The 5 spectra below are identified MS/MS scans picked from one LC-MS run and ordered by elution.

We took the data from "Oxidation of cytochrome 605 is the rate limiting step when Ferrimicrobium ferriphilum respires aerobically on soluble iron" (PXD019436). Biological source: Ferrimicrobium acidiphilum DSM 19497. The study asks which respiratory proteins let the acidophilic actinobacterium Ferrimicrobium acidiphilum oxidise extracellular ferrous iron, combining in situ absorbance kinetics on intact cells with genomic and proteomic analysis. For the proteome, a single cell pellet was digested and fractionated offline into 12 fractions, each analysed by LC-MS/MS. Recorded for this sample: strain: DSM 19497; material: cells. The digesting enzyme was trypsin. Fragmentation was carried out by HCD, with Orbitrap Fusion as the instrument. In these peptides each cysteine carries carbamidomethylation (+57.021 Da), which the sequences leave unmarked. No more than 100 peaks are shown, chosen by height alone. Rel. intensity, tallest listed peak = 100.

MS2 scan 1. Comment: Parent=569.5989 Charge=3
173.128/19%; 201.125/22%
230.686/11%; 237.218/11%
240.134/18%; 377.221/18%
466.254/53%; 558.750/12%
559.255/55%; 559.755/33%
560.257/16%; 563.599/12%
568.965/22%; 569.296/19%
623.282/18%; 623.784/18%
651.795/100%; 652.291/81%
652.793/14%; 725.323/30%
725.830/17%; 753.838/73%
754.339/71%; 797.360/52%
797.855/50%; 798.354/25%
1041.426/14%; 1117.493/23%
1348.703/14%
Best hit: LSGFGGAPNMGHDPHGR
Confidence: 90%
Fragment assignments: 173.128 is a2, 201.125 is b2, 240.134 is b3-H2O, 466.254 is y4, 559.255 is y10++, 559.755 is y10++ isotope, 560.257 is y10++ 2nd isotope, 563.599 is prec-H2O+++, 623.282 is y12++, 623.784 is y12++ isotope, 651.795 is y13++, 652.291 is y13++ isotope, 652.793 is y13++ 2nd isotope, 725.323 is y14++, 725.830 is y14++ isotope, 753.838 is y15++, 754.339 is y15++ isotope, 797.360 is y16++, 797.855 is y16++ isotope, 798.354 is y16++ 2nd isotope, 1117.493 is y10

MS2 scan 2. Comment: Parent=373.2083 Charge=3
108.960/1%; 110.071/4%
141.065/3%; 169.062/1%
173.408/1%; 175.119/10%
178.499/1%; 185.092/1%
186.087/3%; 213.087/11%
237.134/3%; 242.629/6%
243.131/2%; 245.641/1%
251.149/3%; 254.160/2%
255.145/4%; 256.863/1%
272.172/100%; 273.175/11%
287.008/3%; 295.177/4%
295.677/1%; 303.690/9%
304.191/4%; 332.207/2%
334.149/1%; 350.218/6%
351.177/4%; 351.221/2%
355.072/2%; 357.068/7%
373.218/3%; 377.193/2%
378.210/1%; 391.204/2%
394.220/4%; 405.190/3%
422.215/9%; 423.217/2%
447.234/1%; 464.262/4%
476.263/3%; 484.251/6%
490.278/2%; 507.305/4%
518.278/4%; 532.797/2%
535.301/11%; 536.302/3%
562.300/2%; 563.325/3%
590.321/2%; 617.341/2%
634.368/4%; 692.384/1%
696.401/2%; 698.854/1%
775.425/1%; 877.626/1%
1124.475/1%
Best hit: ANVHLVPDPR
Confidence: 99%
Fragment assignments: 110.071 is imm(H), 169.062 is b2-NH3, 175.119 is y1, 185.092 is internal PD-CO, 186.087 is b2, 213.087 is internal PD, 237.134 is internal VH, 242.629 is y4++, 243.131 is y4++ isotope, 251.149 is internal HL, 254.160 is y2-H2O, 255.145 is y2-NH3, 272.172 is y2, 273.175 is y2 isotope, 350.218 is internal VHL, 351.177 is internal NVH, 351.221 is internal VHL isotope, 394.220 is a4, 405.190 is b4-NH3, 422.215 is b4, 423.217 is b4 isotope, 464.262 is internal NVHL, 484.251 is y4, 507.305 is a5, 535.301 is b5, 536.302 is b5 isotope, 617.341 is b6-NH3, 634.368 is b6, 696.401 is y6

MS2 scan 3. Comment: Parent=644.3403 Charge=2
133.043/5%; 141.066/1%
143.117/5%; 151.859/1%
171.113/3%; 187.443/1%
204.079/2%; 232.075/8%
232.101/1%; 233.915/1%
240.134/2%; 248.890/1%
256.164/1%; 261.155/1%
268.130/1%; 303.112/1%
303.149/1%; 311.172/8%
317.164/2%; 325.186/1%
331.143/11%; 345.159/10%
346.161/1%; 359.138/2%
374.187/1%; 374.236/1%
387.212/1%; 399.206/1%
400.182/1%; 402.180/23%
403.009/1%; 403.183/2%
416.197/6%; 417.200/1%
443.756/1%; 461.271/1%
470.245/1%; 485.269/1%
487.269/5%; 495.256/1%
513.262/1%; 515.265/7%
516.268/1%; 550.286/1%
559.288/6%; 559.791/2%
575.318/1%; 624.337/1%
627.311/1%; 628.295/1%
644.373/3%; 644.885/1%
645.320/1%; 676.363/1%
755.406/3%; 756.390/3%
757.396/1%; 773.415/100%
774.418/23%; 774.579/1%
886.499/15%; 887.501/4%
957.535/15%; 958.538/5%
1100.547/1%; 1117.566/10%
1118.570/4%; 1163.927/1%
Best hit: AVCAIPTNSLNK
Confidence: 99%
Fragment assignments: 133.043 is imm(C(cam)), 143.117 is a2, 171.113 is b2, 204.079 is internal CA-CO, 232.075 is internal CA, 261.155 is y2, 303.149 is a3, 331.143 is b3, 345.159 is internal CAI, 346.161 is internal CAI isotope, 374.187 is a4, 374.236 is y3, 387.212 is y7++, 400.182 is internal PTNS, 402.180 is b4, 403.183 is b4 isotope, 443.756 is y8++, 461.271 is y4, 487.269 is a5, 515.265 is b5, 516.268 is b5 isotope, 550.286 is y10-H2O++, 559.288 is y10++, 559.791 is y10++ isotope, 575.318 is y5, 627.311 is internal PTNSLN, 676.363 is y6, 755.406 is y7-H2O, 756.390 is y7-NH3, 757.396 is y7-NH3 isotope, 773.415 is y7, 774.418 is y7 isotope, 886.499 is y8, 887.501 is y8 isotope, 957.535 is y9, 958.538 is y9 isotope, 1100.547 is y10-NH3, 1117.566 is y10, 1118.570 is y10 isotope

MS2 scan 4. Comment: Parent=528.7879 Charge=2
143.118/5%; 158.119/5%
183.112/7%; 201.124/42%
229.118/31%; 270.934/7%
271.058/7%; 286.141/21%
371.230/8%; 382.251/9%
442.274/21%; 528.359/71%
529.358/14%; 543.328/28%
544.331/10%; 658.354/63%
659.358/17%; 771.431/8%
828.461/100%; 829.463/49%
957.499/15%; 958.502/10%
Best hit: VEGIDTPLGR
Confidence: 99%
Fragment assignments: 201.124 is a2, 229.118 is b2, 286.141 is b3, 442.274 is y4, 543.328 is y5, 544.331 is y5 isotope, 658.354 is y6, 659.358 is y6 isotope, 771.431 is y7, 828.461 is y8, 829.463 is y8 isotope, 957.499 is y9, 958.502 is y9 isotope

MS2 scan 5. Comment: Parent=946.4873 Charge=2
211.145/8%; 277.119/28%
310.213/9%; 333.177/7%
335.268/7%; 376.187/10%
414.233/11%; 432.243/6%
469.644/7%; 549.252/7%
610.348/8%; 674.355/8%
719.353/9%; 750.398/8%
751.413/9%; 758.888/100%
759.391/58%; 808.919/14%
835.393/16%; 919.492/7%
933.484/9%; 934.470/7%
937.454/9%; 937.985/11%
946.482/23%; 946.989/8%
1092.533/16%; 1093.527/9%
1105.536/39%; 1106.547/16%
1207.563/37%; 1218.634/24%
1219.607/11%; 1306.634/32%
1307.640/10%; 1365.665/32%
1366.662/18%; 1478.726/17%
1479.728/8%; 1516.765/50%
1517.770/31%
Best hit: ATQLLM[Oxidation]LGDTISAEVADK
Confidence: 90%
Fragment assignments: 333.177 is y3, 414.233 is b4, 432.243 is y4, 674.355 is b6, 719.353 is y7, 933.484 is y9, 937.985 is prec-NH3++, 946.482 is prec++, 946.989 is prec++ isotope, 1105.536 is y11, 1106.547 is y11 isotope, 1218.634 is y12, 1365.665 is y13, 1366.662 is y13 isotope, 1478.726 is y14, 1479.728 is y14 isotope